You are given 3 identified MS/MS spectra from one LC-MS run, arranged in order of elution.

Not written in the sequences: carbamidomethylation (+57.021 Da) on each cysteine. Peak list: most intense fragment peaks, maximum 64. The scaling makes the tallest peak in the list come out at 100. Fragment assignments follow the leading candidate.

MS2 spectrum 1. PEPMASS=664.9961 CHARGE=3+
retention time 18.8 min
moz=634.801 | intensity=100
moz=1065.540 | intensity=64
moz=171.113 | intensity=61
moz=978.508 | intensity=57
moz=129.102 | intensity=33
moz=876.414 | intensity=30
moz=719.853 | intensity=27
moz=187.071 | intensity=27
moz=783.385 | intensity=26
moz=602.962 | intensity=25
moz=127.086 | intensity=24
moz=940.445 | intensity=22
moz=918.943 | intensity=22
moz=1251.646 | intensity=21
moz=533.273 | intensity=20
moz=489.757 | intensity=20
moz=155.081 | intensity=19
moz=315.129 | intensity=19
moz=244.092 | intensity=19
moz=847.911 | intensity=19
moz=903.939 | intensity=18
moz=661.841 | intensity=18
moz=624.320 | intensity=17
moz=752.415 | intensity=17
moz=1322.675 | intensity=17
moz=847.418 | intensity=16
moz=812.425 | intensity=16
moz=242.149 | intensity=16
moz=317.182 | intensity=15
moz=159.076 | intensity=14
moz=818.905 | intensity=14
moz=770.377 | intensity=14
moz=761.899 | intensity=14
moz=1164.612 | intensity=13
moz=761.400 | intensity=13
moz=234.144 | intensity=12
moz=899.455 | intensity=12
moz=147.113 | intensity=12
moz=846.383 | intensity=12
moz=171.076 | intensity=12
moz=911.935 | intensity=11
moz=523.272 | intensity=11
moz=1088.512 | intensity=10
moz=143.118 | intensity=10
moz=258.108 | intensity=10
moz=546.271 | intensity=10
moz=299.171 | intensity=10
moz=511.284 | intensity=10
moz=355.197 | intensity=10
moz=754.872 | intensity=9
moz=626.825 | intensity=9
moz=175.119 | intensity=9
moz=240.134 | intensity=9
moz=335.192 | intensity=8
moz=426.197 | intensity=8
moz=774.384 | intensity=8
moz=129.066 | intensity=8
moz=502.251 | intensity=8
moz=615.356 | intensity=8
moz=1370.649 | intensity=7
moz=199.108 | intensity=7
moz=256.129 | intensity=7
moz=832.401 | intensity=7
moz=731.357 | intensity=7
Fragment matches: 129.066: internal-GA | 129.102: y1-H2O | 143.118: a2 | 147.113: y1 | 159.076: internal-AS | 171.113: b2 | 187.071: internal-GE | 234.144: y2 | 242.149: b3 | 244.092: internal-GEG | 258.108: internal-AGE | 299.171: b4 | 315.129: internal-GAGE | 317.182: y3-H2O | 335.192: y3 | 355.197: internal-PEK | 489.757: y9 2+ | 523.272: y5 | 533.273: y10 2+ | 624.320: y6 | 661.841: y13 2+ | 752.415: y7 | 754.872: y15 2+ | 774.384: y16-H2O 2+ | 783.385: y16 2+ | 847.911: y17 2+ | 876.414: y18 2+ | 911.935: y19 2+ | 940.445: y20 2+ | 978.508: y9 | 1065.540: y10 | 1164.612: y11 | 1251.646: y12 | 1322.675: y13
Proposed sequence: LGAGEGGEASVSPEKTSTTSK
Certainty: confident, 99%

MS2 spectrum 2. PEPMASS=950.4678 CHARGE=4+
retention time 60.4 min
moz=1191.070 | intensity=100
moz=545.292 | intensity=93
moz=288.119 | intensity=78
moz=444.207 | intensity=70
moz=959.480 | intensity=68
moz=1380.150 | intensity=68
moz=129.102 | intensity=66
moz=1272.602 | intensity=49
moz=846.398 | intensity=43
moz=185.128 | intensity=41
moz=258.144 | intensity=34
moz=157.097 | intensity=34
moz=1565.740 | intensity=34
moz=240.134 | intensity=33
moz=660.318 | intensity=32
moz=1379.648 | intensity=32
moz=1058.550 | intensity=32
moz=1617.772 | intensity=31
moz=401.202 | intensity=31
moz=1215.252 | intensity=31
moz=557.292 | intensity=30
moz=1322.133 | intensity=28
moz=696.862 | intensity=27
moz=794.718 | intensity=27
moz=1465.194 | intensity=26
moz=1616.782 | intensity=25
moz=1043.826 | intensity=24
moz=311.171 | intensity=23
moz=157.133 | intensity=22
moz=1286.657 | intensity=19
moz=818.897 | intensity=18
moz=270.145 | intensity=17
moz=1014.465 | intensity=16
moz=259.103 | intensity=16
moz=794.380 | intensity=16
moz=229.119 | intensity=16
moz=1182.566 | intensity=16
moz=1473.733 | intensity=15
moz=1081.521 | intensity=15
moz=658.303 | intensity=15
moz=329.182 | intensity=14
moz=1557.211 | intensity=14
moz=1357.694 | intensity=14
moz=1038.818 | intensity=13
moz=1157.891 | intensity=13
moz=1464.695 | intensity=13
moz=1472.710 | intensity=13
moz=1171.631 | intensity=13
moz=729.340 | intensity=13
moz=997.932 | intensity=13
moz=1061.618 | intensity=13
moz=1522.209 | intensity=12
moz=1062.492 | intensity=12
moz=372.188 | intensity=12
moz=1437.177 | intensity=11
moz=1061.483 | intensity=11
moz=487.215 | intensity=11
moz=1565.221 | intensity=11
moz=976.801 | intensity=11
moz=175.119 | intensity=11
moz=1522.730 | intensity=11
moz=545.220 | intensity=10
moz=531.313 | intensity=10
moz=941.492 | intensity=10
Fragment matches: 129.102: a1 | 157.097: b1 | 175.119: y1 | 229.119: internal-DL | 240.134: b2-H2O | 258.144: b2 | 259.103: internal-SNG | 288.119: internal-TAD | 311.171: b3-H2O | 329.182: b3 | 372.188: internal-NEK | 401.202: internal-TADL | 444.207: b4 | 531.313: y8 2+ | 557.292: b5 | 696.862: y11 2+ | 794.380: y19 3+ | 794.718: y19 3+ 13C | 818.897: y13 2+ | 976.801: y24 3+ | 1014.465: y16 2+ | 1043.826: y26 3+ | 1061.618: y8 | 1081.521: y27 3+ | 1182.566: y19-NH3 2+ | 1191.070: y19 2+ | 1272.602: y20 2+ | 1322.133: y21 2+ | 1379.648: y22 2+ | 1380.150: y22 2+ 13C | 1464.695: y24 2+ | 1465.194: y24 2+ 13C
Proposed sequence: (carb)-ITADLLSNGIDVYPQKEFDEDSEDRLVNEKFR
Certainty: confident, 99%

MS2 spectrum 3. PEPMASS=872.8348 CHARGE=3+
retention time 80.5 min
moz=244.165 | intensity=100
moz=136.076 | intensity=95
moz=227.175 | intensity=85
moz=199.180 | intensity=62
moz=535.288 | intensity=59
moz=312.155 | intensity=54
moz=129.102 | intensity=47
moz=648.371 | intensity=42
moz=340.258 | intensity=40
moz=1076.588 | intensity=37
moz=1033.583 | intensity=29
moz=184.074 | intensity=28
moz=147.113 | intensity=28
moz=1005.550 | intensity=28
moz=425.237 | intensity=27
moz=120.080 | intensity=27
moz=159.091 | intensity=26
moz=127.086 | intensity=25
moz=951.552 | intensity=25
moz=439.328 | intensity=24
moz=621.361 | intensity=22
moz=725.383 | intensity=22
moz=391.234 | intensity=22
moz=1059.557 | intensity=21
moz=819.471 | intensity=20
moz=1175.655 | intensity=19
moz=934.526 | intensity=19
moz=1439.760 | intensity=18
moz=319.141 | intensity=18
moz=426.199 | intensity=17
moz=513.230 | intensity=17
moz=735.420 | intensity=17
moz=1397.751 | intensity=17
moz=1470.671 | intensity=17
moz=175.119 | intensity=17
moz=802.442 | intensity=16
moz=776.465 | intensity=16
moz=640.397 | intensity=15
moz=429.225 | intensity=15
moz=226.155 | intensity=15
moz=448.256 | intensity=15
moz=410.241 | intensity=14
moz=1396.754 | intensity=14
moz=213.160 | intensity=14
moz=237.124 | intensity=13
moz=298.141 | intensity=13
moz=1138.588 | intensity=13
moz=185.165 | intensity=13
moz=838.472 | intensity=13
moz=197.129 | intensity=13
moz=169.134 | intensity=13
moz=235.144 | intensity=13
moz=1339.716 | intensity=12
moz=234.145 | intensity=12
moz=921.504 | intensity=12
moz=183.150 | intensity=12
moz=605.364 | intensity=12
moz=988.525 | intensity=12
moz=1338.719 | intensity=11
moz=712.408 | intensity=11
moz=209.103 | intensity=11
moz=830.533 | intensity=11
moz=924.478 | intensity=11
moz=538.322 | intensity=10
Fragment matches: 120.080: imm. F | 129.102: y1-H2O | 136.076: imm. Y | 147.113: y1 | 159.091: imm. W | 169.134: internal-PV-CO | 185.165: internal-IV-CO | 197.129: internal-PV | 199.180: a2 | 213.160: internal-IV | 226.155: y2-H2O | 227.175: b2 | 244.165: y2 | 312.155: internal-PVD | 340.258: b3 | 391.234: y3 | 410.241: y7 2+ | 425.237: internal-PVDI | 426.199: internal-NPVD | 429.225: internal-AWK(carb) | 439.328: b4 | 448.256: y4 | 535.288: y5 | 538.322: internal-PVDIL | 640.397: b6 | 648.371: y6 | 802.442: y7-NH3 | 819.471: y7 | 934.526: b9-NH3 | 951.552: b9 | 988.525: y8-NH3 | 1005.550: y8 | 1059.557: y9-NH3 | 1076.588: y9 | 1175.655: y10 | 1338.719: y11 | 1339.716: y11 13C | 1439.760: y12
Proposed sequence: LLIVSNPVDILTYVAWK(carb)ISGFPK
Certainty: confident, 99%

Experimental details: The sample originates from Homo sapiens. Sample conditions: clinical group: histologically normal; time: fetal; material: testis; extract: basic reversed-phase peptide fractionation; method: basic reversed-phase fractionation, LTQ Orbitrap Elite; fraction: 06. Proteins were digested with trypsin. Fragmentation: HCD.